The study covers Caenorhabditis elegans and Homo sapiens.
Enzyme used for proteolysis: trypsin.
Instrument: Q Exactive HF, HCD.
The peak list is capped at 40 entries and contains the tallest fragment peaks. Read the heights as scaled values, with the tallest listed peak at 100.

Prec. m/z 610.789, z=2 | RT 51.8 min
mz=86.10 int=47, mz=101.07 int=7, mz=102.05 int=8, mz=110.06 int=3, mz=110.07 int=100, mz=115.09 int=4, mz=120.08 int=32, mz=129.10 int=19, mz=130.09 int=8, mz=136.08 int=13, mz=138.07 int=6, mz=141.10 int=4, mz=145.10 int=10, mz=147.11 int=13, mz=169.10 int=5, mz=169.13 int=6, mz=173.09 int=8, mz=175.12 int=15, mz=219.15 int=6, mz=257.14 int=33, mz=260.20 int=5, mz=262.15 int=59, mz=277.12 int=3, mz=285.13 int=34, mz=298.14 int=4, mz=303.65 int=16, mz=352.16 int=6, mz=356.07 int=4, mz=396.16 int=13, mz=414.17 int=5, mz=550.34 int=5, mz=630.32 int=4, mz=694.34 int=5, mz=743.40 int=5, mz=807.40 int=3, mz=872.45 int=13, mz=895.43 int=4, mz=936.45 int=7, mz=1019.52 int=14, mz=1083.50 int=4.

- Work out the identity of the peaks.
  110.07: immonium H, 262.15: y2, 86.10: immonium L/I, 285.13: b2, 257.14: a2, 120.08: immonium F, 175.12: y1, 1019.52: y9-64, 872.45: y8-64, 396.16: b3-18, 102.05: immonium E, 936.45: y8, 743.40: y7-64, 414.17: b3, 630.32: y6-64, 1083.50: y9, 895.43: b8-64, 807.40: y7, 277.12: int. FE

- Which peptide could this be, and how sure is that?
  HFELM[+15.9949]IGDSR [0.99]